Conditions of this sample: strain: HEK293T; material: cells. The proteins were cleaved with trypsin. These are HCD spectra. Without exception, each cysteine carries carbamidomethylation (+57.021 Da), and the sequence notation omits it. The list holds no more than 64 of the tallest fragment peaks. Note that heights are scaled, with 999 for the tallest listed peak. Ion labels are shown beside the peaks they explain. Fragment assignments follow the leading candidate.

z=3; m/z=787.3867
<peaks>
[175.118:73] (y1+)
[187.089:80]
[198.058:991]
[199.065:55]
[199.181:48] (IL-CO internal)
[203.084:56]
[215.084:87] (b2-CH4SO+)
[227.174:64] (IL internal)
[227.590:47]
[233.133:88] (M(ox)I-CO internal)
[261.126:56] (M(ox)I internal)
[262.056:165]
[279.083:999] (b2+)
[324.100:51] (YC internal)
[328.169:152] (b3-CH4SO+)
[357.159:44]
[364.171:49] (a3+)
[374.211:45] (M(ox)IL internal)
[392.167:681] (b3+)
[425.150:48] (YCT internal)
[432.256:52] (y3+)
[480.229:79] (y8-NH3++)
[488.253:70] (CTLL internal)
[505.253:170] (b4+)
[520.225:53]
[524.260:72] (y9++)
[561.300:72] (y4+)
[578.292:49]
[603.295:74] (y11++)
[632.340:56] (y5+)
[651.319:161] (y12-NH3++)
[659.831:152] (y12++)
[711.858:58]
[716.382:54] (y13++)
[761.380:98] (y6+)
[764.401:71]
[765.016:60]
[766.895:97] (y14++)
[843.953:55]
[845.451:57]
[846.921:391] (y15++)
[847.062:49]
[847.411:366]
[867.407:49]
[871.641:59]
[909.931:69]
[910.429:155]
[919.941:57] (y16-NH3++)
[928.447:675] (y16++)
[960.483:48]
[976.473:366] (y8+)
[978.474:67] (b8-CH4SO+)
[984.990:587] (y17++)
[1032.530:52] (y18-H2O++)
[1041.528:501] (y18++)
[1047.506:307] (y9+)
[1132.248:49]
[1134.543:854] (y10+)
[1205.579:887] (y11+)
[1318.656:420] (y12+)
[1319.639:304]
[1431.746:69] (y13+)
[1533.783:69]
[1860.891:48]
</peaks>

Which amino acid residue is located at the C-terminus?
Arginine [R].

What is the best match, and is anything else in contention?
MM(ox)ILYCTLLASAQSEAEKER, probability 85%; or M(ox)MILYCTLLASAQSEAEKER, probability 15%
Too few site-determining ions to place the modification firmly.

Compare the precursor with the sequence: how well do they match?
The theoretical value, m/z 787.3813, yields a relative error of +6.8 ppm.

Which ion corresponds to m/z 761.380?
The ion y6+ accounts for m/z 761.380: the last 6 residues (EAEKER), charge 1+.

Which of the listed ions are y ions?
y1, y3, y4, y5, y6, y8, y9, y10, y11, y12, y13, y14, y15, y16, y17 and y18.

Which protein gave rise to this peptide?
U5 small nuclear ribonucleoprotein 200 kDa helicase (SNRNP200, O75643), residues 326 to 345.